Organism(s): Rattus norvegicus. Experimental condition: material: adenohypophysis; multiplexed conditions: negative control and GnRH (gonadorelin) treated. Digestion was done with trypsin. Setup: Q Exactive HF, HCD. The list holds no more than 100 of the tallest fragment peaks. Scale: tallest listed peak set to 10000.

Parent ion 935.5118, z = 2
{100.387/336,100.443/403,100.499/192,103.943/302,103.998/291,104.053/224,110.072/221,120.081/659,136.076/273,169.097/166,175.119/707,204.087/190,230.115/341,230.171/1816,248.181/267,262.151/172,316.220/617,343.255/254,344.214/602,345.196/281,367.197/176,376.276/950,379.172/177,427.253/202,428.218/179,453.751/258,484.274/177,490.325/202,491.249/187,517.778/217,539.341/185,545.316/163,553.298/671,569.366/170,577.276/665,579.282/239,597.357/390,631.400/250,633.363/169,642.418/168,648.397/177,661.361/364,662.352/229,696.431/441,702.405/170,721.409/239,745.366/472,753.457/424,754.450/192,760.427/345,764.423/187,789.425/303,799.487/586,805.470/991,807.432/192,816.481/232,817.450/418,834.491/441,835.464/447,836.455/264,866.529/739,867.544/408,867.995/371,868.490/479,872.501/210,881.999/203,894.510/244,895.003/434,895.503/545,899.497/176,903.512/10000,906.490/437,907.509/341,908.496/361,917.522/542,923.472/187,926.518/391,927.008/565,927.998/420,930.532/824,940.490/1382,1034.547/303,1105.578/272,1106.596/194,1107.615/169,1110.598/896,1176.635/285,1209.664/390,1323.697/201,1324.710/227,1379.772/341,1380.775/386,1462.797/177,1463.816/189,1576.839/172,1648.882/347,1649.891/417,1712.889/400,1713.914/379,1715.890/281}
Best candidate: [TMT6plex]-NM[Oxidation]GLVGIPVSTFFSR (99%)
Theoretical neutral mass: 1869.0021 Da; Matched intensity: 49%; Bonds covered: 8 of 14; Taxon: Rattus norvegicus; Observed mass: 1869.009 Da
Annotated peaks: 175.12 [y1 +R]; 262.15 [y2 +S]; 940.49 [y8]; 1110.60 [y10 +GI]; 1209.66 [y11 +V]; 1379.77 [y13 +GL]; 344.21 [b1 +[TMT6plex]-N]; 491.25 [b2 +M[Oxidation]]; 661.36 [b4 +GL]; 760.43 [b5 +V]; 817.45 [b6 +G]; 930.53 [b7 +I]; 923.47 [y8-NH3]; 427.25 [b2-CH4SO]; 484.27 [b3-CH4SO]; 597.36 [b4-CH4SO]; 696.43 [b5-CH4SO]; 866.53 [b7-CH4SO]; 316.22 [a1]; 633.36 [a4]; 903.51 [prec-CH4SO++]; 104.05 [immonium M]; 120.08 [immonium F]; 230.17 [whole tag]; 1380.78 [y13 isotope]